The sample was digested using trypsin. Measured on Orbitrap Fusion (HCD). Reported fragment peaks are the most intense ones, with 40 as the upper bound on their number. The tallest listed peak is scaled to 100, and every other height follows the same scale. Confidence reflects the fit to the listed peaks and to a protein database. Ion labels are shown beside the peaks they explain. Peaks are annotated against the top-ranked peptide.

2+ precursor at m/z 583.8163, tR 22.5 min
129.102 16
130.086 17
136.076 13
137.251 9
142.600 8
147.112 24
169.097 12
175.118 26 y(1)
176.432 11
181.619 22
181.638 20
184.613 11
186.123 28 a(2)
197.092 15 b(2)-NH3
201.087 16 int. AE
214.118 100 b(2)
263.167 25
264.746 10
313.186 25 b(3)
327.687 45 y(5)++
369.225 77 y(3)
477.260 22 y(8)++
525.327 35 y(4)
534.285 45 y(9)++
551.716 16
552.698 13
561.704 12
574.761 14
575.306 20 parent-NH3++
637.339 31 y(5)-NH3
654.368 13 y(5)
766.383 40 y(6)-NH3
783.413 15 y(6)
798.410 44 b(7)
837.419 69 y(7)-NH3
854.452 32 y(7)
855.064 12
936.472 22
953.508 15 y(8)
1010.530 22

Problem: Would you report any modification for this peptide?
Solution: No, none.

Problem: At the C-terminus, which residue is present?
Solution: Arginine (R).

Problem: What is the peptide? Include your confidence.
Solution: VNVAEERPPR (0.99)

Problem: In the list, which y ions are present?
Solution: y1, y3, y4, y5, y6, y7, y8 and y9.

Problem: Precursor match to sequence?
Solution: The calculated m/z is 583.8175, so the error is -2.0 ppm.